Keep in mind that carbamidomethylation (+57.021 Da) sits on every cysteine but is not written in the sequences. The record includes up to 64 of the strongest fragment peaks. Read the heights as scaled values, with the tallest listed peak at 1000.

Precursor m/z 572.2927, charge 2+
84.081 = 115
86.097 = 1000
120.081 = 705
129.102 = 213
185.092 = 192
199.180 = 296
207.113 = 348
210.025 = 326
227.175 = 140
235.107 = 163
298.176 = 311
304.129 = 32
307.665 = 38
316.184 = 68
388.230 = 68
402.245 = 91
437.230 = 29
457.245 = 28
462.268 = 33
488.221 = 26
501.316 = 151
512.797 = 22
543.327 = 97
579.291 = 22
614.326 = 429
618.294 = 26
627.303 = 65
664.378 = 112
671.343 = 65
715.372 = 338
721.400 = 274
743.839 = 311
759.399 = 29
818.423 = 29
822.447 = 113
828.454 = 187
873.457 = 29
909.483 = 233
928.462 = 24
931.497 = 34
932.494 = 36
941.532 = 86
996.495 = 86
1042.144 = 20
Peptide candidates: {"FSSTGYINVR": "confident, 99%"}
Mods: none | Molecular formula: C51H78N14O16 | Calculated monoisotopic mass: 1142.5720 Da | Bond coverage: 6 of 9 | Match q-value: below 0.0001 | Taxon: Caenorhabditis elegans | Observed mass: 1142.571 Da
Fragment assignments: 86.097 is imm. L/I; 120.081 is imm. F; 207.113 is a2; 235.107 is b2; 304.129 is b3-18; 388.230 is y3; 501.316 is y4; 664.378 is y5; 721.400 is y6; 822.447 is y7; 909.483 is y8

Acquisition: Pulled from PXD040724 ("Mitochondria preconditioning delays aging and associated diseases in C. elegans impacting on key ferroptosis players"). The origin of the sample is Caenorhabditis elegans. The study asks whether mild iron depletion, through frataxin silencing or the iron chelator bipyridine, protects C. elegans against hypoxia-, age- and proteotoxicity-induced neuromuscular decline, possibly by counteracting ferroptosis. Proteomics of worm lysates was used to examine the mechanism. Recorded for this sample: material: whole worms; extract: tryptic digest of worm lysate. The peptides come from proteins digested with trypsin. Spectra from Q Exactive.